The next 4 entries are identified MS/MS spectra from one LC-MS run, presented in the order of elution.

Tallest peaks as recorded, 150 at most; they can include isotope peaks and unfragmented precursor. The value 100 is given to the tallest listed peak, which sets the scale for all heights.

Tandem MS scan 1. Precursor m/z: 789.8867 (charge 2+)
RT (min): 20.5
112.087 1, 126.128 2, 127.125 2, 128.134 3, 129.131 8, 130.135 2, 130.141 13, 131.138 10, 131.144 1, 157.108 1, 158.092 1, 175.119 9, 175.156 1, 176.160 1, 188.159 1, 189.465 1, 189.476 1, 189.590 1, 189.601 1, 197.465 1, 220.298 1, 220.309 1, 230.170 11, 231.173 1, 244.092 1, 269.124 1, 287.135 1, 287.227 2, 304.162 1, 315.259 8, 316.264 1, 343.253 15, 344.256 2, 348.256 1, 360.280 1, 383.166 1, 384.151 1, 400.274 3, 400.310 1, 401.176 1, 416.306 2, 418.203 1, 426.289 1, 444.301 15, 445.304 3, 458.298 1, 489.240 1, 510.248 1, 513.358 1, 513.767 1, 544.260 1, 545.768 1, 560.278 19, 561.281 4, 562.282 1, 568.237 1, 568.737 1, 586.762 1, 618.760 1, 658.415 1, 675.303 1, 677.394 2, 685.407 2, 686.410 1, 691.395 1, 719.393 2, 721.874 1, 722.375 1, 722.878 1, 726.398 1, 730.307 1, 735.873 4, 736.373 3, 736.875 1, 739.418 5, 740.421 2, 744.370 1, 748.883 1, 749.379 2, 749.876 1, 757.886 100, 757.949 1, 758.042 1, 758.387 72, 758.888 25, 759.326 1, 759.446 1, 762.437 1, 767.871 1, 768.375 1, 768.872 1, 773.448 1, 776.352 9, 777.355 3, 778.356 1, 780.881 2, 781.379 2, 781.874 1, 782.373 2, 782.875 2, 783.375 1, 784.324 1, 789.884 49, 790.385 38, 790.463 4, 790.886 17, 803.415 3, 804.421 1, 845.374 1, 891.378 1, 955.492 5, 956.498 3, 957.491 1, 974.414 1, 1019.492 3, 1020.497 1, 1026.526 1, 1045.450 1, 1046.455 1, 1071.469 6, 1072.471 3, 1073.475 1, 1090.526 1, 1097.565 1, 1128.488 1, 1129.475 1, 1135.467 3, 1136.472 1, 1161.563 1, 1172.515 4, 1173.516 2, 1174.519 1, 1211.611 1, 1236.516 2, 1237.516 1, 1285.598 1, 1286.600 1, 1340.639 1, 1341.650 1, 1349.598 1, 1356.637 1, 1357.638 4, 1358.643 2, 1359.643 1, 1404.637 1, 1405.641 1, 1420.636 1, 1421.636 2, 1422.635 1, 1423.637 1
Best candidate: [+229.1629]-ITPM[+15.9949]DTDAANER, 99%
Chemical formula: C61[13C]4H108N17[15N]O25S
Calculated monoisotopic mass: 1577.7558 Da
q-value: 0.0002
Source protein: DNA-binding protein (DQK91_02455, A0A6P1ZLI1)
Species: Oceanidesulfovibrio marinus
Peak annotations: 112.087: immonium R-NH3, 126.128: reporter ion, 127.125: reporter ion, 128.134: reporter ion, 129.131: reporter ion, 130.135: reporter ion, 130.141: reporter ion, 131.138: reporter ion, 131.144: reporter ion, 157.108: y1-H2O, 158.092: y1-NH3, 175.119: y1, 230.170: tag ion, 231.173: tag ion 13C, 287.135: y2-NH3, 304.162: y2, 315.259: a1, 316.264: a1 13C, 343.253: b1, 344.256: b1 13C, 401.176: y3-NH3, 416.306: a2, 418.203: y3, 426.289: b2-H2O, 444.301: b2, 445.304: b2 13C, 489.240: y4, 513.358: a3, 560.278: y5, 561.281: y5 13C, 562.282: y5 13C2, 568.237: y10 2+, 568.737: y10 2+ 13C, 586.762: y11-CH4SO 2+, 618.760: y11 2+, 675.303: y6, 739.418: b5-CH4SO, 740.421: b5-CH4SO 13C, 757.886: p-CH4SO 2+, 758.387: p-CH4SO 2+ 13C, 758.888: p-CH4SO 2+ 13C2, 759.326: y7-NH3, 776.352: y7, 777.355: y7 13C, 778.356: y7 13C2, 780.881: p-H2O 2+, 781.379: p-H2O 2+ 13C, 781.874: p-H2O 2+ 13C2, 789.884: p 2+, 790.385: p 2+ 13C, 790.886: p 2+ 13C2, 803.415: b5, 804.421: b5 13C, 891.378: y8, 955.492: b7-CH4SO, 956.498: b7-CH4SO 13C, 974.414: y9-CH4SO, 1019.492: b7, 1020.497: b7 13C, 1026.526: b8-CH4SO, 1071.469: y10-CH4SO, 1072.471: y10-CH4SO 13C, 1073.475: y10-CH4SO 13C2, 1090.526: b8, 1097.565: b9-CH4SO, 1135.467: y10, 1136.472: y10 13C, 1161.563: b9, 1172.515: y11-CH4SO, 1173.516: y11-CH4SO 13C, 1174.519: y11-CH4SO 13C2, 1211.611: b10-CH4SO, 1236.516: y11, 1237.516: y11 13C, 1404.637: b11, 1405.641: b11 13C

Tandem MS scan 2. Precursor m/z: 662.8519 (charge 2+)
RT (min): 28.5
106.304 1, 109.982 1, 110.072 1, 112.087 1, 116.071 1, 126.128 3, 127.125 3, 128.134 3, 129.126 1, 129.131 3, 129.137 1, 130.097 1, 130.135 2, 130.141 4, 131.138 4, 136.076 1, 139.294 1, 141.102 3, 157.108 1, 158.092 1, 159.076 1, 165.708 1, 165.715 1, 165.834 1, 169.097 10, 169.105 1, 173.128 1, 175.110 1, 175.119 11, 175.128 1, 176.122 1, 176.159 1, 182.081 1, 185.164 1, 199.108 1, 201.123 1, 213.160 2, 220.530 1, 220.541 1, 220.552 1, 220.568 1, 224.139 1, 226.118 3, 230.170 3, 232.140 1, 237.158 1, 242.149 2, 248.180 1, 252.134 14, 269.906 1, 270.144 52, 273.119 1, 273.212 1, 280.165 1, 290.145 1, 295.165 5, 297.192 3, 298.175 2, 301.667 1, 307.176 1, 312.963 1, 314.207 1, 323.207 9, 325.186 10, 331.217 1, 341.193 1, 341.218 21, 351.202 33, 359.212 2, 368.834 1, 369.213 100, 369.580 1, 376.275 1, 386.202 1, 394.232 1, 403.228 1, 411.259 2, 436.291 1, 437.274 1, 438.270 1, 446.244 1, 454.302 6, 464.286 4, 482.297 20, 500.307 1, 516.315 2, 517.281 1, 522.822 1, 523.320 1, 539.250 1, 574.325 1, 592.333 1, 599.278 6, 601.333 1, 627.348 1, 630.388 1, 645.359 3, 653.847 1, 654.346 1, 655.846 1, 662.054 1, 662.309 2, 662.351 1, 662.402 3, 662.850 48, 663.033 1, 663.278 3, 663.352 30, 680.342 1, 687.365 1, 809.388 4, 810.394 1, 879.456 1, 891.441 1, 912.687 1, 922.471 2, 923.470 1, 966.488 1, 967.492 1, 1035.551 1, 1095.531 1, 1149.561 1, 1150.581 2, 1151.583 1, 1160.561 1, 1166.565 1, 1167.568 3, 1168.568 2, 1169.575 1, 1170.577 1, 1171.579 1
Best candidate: [+229.1629]-ESAYEIIDR, 90%
Chemical formula: C55[13C]4H94N13[15N]O20
Calculated monoisotopic mass: 1323.6873 Da
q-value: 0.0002
Source protein: L-lactate dehydrogenase (ldh, A0ABX6NJK7)
Species: Oceanidesulfovibrio marinus
Peak annotations: 112.087: immonium R-NH3, 126.128: reporter ion, 127.125: reporter ion, 128.134: reporter ion, 129.126: reporter ion, 129.131: reporter ion, 129.137: reporter ion, 130.135: reporter ion, 130.141: reporter ion, 131.138: reporter ion, 136.076: immonium Y, 157.108: y1-H2O, 158.092: y1-NH3, 175.119: y1, 176.122: y1 13C, 230.170: tag ion, 273.119: y2-NH3, 290.145: y2, 331.217: a1, 359.212: b1, 386.202: y3-NH3, 403.228: y3, 446.244: b2, 516.315: y4, 517.281: b3, 627.348: y5-H2O, 645.359: y5, 653.847: p-H2O 2+, 654.346: p-H2O 2+ 13C, 662.850: p 2+, 663.352: p 2+ 13C, 680.342: b4, 809.388: b5, 810.394: b5 13C, 879.456: y7, 922.471: b6, 923.470: b6 13C, 966.488: y8, 967.492: y8 13C, 1035.551: b7, 1150.581: b8, 1151.583: b8 13C

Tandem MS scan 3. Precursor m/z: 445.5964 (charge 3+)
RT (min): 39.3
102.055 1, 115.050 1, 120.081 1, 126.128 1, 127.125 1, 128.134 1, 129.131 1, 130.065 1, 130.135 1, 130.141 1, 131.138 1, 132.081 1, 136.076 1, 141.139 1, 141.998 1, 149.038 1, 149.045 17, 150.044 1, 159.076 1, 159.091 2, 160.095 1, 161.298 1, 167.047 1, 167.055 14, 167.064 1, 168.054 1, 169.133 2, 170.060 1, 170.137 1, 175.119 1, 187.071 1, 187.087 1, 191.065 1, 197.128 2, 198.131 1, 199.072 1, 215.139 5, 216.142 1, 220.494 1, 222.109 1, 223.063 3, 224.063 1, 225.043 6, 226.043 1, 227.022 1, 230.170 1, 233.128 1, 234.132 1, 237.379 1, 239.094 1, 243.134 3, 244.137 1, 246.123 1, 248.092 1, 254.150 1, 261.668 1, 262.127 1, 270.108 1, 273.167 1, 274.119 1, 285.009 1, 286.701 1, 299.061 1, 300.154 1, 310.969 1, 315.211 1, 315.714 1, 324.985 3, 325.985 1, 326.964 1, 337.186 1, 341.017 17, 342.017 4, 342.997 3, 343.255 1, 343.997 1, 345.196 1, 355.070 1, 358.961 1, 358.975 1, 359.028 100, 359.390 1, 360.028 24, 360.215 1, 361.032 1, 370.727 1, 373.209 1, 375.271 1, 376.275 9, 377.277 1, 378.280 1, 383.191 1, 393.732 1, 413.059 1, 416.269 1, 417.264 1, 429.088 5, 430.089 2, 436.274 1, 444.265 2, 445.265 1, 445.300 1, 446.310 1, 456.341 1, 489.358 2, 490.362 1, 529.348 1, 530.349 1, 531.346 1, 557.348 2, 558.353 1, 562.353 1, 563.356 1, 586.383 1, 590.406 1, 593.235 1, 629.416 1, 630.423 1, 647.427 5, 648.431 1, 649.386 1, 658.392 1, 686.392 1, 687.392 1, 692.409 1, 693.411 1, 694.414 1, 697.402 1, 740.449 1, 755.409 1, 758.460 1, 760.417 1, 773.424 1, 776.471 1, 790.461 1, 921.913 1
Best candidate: [+229.1629]-DVLESWK[+229.1629], 90%
Chemical formula: C56[13C]8H101N11[15N]2O17
Calculated monoisotopic mass: 1333.7647 Da
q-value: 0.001
Peak annotations: 102.055: immonium E, 126.128: reporter ion, 127.125: reporter ion, 128.134: reporter ion, 129.131: reporter ion, 130.135: reporter ion, 130.141: reporter ion, 131.138: reporter ion, 159.091: immonium W, 160.095: immonium W 13C, 230.170: tag ion, 273.167: y2-NH3 2+, 345.196: b1, 376.275: y1, 377.277: y1 13C, 378.280: y1 13C2, 416.269: a2, 529.348: a3, 530.349: a3 13C, 557.348: b3, 558.353: b3 13C, 562.353: y2, 563.356: y2 13C, 649.386: y3, 686.392: b4, 687.392: b4 13C, 755.409: b5-H2O, 760.417: y4-H2O, 773.424: b5

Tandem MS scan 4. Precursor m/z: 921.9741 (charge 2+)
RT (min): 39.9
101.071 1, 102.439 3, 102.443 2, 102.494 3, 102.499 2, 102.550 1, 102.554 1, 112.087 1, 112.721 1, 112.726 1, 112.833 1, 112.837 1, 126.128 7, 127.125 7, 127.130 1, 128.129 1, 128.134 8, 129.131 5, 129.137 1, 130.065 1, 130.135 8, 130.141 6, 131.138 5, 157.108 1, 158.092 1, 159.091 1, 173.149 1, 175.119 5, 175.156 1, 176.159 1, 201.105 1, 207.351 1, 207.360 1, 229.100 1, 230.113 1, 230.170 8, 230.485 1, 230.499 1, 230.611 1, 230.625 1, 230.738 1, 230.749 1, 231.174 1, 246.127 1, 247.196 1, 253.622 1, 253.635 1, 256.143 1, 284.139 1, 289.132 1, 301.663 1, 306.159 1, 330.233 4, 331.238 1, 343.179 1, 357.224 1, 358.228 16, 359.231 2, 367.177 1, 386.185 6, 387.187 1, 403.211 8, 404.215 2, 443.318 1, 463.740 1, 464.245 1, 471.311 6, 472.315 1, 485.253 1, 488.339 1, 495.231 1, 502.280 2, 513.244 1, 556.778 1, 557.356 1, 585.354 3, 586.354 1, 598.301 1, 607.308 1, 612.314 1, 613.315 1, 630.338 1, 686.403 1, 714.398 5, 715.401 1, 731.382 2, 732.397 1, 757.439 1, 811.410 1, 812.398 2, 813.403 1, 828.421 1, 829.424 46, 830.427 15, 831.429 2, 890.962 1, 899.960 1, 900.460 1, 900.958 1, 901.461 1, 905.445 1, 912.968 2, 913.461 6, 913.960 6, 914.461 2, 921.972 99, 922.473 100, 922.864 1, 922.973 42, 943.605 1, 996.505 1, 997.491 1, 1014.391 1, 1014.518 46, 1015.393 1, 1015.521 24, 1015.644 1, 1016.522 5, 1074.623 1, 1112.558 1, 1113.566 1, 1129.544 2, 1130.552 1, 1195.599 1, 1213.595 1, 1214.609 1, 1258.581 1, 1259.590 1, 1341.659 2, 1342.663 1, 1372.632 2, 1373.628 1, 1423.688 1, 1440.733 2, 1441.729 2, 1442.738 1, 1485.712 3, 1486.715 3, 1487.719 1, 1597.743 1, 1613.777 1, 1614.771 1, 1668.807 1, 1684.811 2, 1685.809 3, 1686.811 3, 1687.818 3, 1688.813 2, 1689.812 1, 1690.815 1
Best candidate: [+229.1629]-QLNEDPWTQVPMR, 99%
Chemical formula: C78[13C]4H128N21[15N]O24S
Calculated monoisotopic mass: 1841.9297 Da
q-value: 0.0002
Source protein: Small ribosomal subunit protein bS1 (DQK91_03295, A0A6P1ZKT8)
Species: Oceanidesulfovibrio marinus
Peak annotations: 101.071: immonium Q, 112.087: immonium R-NH3, 126.128: reporter ion, 127.125: reporter ion, 127.130: reporter ion, 128.129: reporter ion, 128.134: reporter ion, 129.131: reporter ion, 129.137: reporter ion, 130.135: reporter ion, 130.141: reporter ion, 131.138: reporter ion, 157.108: y1-H2O, 158.092: y1-NH3, 159.091: immonium W, 175.119: y1, 201.105: PM-CO internal, 229.100: PM internal, 230.113: TQ internal, 230.170: tag ion, 256.143: PW-CO internal, 284.139: PW internal, 289.132: y2-NH3, 306.159: y2, 330.233: a1, 331.238: a1 13C, 358.228: b1, 359.231: b1 13C, 386.185: y3-NH3, 387.187: y3-NH3 13C, 403.211: y3, 404.215: y3 13C, 443.318: a2, 471.311: b2, 472.315: b2 13C, 485.253: y4-NH3, 502.280: y4, 513.244: PWTQ internal, 557.356: a3, 585.354: b3, 586.354: b3 13C, 612.314: PWTQV internal, 613.315: PWTQV internal 13C, 630.338: y5, 686.403: a4, 714.398: b4, 715.401: b4 13C, 731.382: y6, 811.410: b5-H2O, 812.398: b5-NH3, 813.403: b5-NH3 13C, 829.424: b5, 830.427: b5 13C, 831.429: b5 13C2, 912.968: p-H2O 2+, 913.461: p-NH3 2+, 913.960: p-NH3 2+ 13C, 914.461: p-NH3 2+ 13C2, 921.972: p 2+, 922.473: p 2+ 13C, 922.973: p 2+ 13C2, 996.505: y8-H2O, 997.491: y8-NH3, 1014.518: y8, 1015.521: y8 13C, 1016.522: y8 13C2, 1112.558: b7, 1113.566: b7 13C, 1129.544: y9, 1130.552: y9 13C, 1195.599: b8-H2O, 1213.595: b8, 1258.581: y10, 1259.590: y10 13C, 1341.659: b9, 1342.663: b9 13C, 1372.632: y11, 1373.628: y11 13C, 1440.733: b10, 1441.729: b10 13C, 1442.738: b10 13C2, 1485.712: y12, 1486.715: y12 13C, 1487.719: y12 13C2, 1668.807: b12

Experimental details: Species of origin: Oceanidesulfovibrio marinus. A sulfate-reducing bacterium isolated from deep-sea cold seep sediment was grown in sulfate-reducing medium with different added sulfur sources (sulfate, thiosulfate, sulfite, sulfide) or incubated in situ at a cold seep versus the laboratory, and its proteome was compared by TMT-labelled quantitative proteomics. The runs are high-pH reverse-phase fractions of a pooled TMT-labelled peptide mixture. The sample: run type: fraction series; strain: CS1; material: cells. Proteolytic enzyme: trypsin. Acquired on Q Exactive Plus with HCD.